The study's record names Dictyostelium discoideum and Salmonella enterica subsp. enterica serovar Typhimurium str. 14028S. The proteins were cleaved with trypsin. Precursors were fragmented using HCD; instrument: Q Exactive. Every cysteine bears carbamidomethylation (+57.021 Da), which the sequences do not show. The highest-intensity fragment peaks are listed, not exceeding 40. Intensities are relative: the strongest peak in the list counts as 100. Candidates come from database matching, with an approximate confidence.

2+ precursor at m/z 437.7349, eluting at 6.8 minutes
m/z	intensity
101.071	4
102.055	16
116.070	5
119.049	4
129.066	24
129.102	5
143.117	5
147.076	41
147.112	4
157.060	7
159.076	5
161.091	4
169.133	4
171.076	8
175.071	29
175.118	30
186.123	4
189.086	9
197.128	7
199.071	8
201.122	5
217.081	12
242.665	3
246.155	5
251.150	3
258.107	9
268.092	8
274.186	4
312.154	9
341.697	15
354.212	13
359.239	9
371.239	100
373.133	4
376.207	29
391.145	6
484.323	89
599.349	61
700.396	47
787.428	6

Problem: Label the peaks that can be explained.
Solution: {"175.118": "y1", "274.186": "y2", "371.239": "y3", "484.323": "y4", "242.665": "y4 2+", "599.349": "y5", "700.396": "y6", "787.428": "y7", "175.071": "b2", "391.145": "b4", "354.212": "y3-NH3", "341.697": "y6-H2O 2+", "157.060": "b2-H2O", "258.107": "b3-H2O", "373.133": "b4-H2O", "147.076": "a2", "161.091": "internal-ST-CO", "169.133": "internal-PV-CO", "171.076": "internal-ST-H2O", "189.086": "internal-ST", "197.128": "internal-PV", "199.071": "internal-TD-H2O", "217.081": "internal-TD"}

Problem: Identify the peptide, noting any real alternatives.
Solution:
#1 SSTDLPVR [0.99]

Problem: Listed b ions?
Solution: b2 and b4.